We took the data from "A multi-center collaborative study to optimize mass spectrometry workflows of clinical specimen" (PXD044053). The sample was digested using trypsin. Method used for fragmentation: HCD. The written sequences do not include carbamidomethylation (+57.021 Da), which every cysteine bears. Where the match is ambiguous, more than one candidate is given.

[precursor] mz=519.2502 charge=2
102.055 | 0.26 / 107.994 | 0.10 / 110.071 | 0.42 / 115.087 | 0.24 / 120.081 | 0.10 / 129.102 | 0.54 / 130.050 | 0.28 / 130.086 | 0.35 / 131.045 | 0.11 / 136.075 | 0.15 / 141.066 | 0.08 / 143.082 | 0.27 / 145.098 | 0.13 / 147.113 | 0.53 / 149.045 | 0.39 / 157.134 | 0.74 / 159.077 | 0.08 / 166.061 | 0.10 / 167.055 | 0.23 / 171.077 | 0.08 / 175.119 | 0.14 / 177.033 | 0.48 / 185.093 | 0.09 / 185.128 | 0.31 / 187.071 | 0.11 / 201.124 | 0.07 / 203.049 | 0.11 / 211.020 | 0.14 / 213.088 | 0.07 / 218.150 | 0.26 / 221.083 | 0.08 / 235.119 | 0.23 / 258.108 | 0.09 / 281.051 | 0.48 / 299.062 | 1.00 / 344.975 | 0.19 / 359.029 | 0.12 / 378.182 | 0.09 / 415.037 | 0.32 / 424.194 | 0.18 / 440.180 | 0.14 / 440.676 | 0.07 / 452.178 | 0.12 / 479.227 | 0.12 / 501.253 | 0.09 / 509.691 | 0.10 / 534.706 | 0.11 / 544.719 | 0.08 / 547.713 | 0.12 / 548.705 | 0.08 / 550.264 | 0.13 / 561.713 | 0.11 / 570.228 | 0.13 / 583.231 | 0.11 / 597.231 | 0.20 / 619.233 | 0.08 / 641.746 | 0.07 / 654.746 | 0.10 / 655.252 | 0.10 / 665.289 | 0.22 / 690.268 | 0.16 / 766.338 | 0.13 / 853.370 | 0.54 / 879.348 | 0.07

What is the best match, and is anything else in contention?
{"ALSTDATCAK": "99%"}

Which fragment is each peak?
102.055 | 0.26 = ? / 107.994 | 0.10 = ? / 110.071 | 0.42 = ? / 115.087 | 0.24 = ? / 120.081 | 0.10 = ? / 129.102 | 0.54 = y1-H2O / 130.050 | 0.28 = ? / 130.086 | 0.35 = y1-NH3 / 131.045 | 0.11 = ? / 136.075 | 0.15 = ? / 141.066 | 0.08 = ? / 143.082 | 0.27 = ? / 145.098 | 0.13 = ? / 147.113 | 0.53 = y1 / 149.045 | 0.39 = ? / 157.134 | 0.74 = a2 / 159.077 | 0.08 = ? / 166.061 | 0.10 = ? / 167.055 | 0.23 = ? / 171.077 | 0.08 = ? / 175.119 | 0.14 = ? / 177.033 | 0.48 = ? / 185.093 | 0.09 = ? / 185.128 | 0.31 = b2 / 187.071 | 0.11 = ? / 201.124 | 0.07 = y2-NH3 / 203.049 | 0.11 = ? / 211.020 | 0.14 = ? / 213.088 | 0.07 = ? / 218.150 | 0.26 = y2 / 221.083 | 0.08 = ? / 235.119 | 0.23 = ? / 258.108 | 0.09 = ? / 281.051 | 0.48 = ? / 299.062 | 1.00 = ? / 344.975 | 0.19 = ? / 359.029 | 0.12 = ? / 378.182 | 0.09 = y3 / 415.037 | 0.32 = ? / 424.194 | 0.18 = ? / 440.180 | 0.14 = ? / 440.676 | 0.07 = ? / 452.178 | 0.12 = ? / 479.227 | 0.12 = y4 / 501.253 | 0.09 = ? / 509.691 | 0.10 = ? / 534.706 | 0.11 = ? / 544.719 | 0.08 = ? / 547.713 | 0.12 = ? / 548.705 | 0.08 = ? / 550.264 | 0.13 = y5 / 561.713 | 0.11 = ? / 570.228 | 0.13 = ? / 583.231 | 0.11 = ? / 597.231 | 0.20 = ? / 619.233 | 0.08 = ? / 641.746 | 0.07 = ? / 654.746 | 0.10 = ? / 655.252 | 0.10 = ? / 665.289 | 0.22 = y6 / 690.268 | 0.16 = ? / 766.338 | 0.13 = y7 / 853.370 | 0.54 = y8 / 879.348 | 0.07 = ?

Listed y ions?
y1, y2, y3, y4, y5, y6, y7 and y8.

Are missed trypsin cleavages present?
No site was missed.

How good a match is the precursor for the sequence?
Calculation gives m/z 519.2502, hence an error of -0.1 ppm.

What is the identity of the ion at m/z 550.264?
The ion y5 gives the peak at m/z 550.264; it corresponds to the last 5 residues (ATCAK), charge 1+.